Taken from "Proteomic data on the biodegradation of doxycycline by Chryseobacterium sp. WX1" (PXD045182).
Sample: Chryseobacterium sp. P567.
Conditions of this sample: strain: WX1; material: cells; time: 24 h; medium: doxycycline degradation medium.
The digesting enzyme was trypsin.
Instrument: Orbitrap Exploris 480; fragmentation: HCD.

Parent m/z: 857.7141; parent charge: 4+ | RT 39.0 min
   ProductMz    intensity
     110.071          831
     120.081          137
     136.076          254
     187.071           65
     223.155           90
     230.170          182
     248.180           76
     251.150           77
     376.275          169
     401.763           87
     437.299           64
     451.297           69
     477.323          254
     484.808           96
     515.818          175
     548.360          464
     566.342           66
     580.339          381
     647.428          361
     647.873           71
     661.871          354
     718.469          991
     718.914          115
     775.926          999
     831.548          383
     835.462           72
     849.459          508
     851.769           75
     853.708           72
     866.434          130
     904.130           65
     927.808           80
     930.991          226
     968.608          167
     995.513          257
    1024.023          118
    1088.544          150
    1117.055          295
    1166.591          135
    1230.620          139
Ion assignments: 376.28 is y(1) +K(+229.16), 477.32 is y(2) +T, 548.36 is y(3) +A, 647.43 is y(4) +V, 718.47 is y(5) +A, 831.55 is y(6) +I, 968.61 is y(7) +H, 484.81 is y(7)(2+), 401.76 is b(3)(2+) +(+229.16)-K(+229.16)SQ, 451.30 is b(4)(2+) +V, 515.82 is b(5)(2+) +E, 580.34 is b(6)(2+) +E, 661.87 is b(7)(2+) +Y, 775.93 is b(9)(2+) +LD, 849.46 is b(10)(2+) +F, 930.99 is b(11)(2+) +Y, 995.51 is b(12)(2+) +E, 1024.02 is b(13)(2+) +G, 1088.54 is b(14)(2+) +E, 1117.06 is b(15)(2+) +G, 1166.59 is b(16)(2+) +V, 1230.62 is b(17)(2+) +Q, 866.43 is b(18)(3+) +H, 904.13 is b(19)(3+) +I, 927.81 is b(20)(3+) +A, 187.07 is internal EG, 223.16 is internal HI-28, 251.15 is internal HI, 110.07 is immonium H, 120.08 is immonium F, 136.08 is immonium Y, 230.17 is whole tag
Top hit: (+229.16)-K(+229.16)SQVEEYLDFYEGEGVQHIAVATK(+229.16)
Certainty: 0.99
Modified residues: a TMT 6/10/11-plex tag on the N-terminus, a TMT 6/10/11-plex tag on K1 and a TMT 6/10/11-plex tag on K24
Chemical formula: C147[13C]12H246N33[15N]3O47
Precursor mass error: -0.2 ppm
Bonds covered: 20 of 23
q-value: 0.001
Observed mass: 3426.827 Da